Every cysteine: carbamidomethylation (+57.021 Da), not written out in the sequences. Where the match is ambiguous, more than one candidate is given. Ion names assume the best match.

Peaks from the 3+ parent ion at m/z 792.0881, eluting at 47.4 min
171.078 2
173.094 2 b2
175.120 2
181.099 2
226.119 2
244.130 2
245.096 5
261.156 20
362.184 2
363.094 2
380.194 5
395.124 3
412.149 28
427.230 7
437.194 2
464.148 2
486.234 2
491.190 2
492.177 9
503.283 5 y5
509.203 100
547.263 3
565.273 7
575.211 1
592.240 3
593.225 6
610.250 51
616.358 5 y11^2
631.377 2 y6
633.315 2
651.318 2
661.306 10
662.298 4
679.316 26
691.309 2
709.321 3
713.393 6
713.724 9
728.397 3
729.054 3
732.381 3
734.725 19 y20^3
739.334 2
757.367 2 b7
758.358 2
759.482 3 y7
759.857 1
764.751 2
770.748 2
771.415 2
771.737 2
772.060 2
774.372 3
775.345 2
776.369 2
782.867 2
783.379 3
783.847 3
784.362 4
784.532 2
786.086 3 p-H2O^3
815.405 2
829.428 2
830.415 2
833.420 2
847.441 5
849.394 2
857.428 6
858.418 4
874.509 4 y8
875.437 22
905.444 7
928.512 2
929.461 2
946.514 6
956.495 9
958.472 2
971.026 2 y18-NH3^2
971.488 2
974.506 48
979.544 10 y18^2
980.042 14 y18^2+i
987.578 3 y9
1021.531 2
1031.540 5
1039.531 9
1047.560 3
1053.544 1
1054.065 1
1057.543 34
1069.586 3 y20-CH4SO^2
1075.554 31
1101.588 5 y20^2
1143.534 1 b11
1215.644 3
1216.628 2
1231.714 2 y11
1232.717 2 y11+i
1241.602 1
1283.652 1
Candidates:
1. ATPM[+15.9949]PSRPSTTPFIDKKPTSAK (90%)
PTMs: oxidation on M4; Monoisotopic mass: 2373.2362 Da; Bond coverage: 9 of 21; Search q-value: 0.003; From protein: Microtubule-associated protein 4 (MAP4, P27816); Measured neutral mass: 2373.242 Da; Order taken from the database: A1-T2, P3-M4, P5-R7, P8-T11, P12-F13, P18-K22

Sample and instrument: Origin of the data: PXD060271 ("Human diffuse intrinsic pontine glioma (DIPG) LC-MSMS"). Sample: Homo sapiens. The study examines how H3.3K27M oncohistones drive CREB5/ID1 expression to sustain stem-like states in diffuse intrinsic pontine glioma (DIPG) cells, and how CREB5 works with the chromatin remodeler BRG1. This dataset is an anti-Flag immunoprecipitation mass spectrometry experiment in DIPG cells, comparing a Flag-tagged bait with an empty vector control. Protease: trypsin. Instrument = Q Exactive HF; fragmentation = HCD.